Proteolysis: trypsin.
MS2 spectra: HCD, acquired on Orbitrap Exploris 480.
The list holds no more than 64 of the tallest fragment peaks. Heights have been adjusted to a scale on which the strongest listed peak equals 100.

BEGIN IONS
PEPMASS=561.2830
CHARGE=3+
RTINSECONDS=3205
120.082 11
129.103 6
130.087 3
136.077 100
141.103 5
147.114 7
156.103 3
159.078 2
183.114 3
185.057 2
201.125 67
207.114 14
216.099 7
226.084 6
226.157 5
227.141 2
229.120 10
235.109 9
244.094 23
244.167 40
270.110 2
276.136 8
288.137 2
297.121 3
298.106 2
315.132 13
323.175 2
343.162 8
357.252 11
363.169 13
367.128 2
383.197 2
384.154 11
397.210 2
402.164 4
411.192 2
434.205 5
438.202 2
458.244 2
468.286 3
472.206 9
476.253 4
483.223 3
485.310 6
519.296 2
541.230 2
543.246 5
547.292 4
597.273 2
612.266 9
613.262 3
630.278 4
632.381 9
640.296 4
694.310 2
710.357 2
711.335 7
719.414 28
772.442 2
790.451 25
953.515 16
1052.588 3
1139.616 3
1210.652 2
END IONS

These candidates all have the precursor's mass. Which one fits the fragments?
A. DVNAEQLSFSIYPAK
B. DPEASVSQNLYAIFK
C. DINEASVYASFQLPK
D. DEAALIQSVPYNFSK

Option C, DINEASVYASFQLPK. b and y ions matched in the spectrum: 1 for A, 1 for B, 16 for C and 1 for D.

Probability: 90%
Peak identities:
* 120.08 = Imm-F
* 129.10 = y1-H2O
* 130.09 = y1-NH3
* 136.08 = Imm-Y
* 147.11 = y1
* 159.08 = AS internal
* 201.13 = a2
* 207.11 = YA-CO internal
* 216.10 = NE-CO internal
* 226.08 = NE-H2O internal
* 226.16 = y2-H2O
* 227.14 = y2-NH3
* 229.12 = b2
* 235.11 = YA internal
* 244.09 = NE internal
* 244.17 = y2
* 276.14 = FQ internal
* 297.12 = NEA-H2O internal
* 315.13 = NEA internal
* 343.16 = b3
* 357.25 = y3
* 363.17 = SFQ internal
* 402.16 = NEAS internal
* 434.21 = ASFQ internal
* 468.29 = y4-NH3
* 472.21 = b4
* 476.25 = SFQL internal
* 485.31 = y4
* 543.25 = b5
* 612.27 = b6-H2O
* 630.28 = b6
* 632.38 = y5
* 711.34 = b7-H2O
* 719.41 = y6
* 772.44 = y7-H2O
* 790.45 = y7
* 953.52 = y8
* 1052.59 = y9
* 1139.62 = y10
* 1210.65 = y11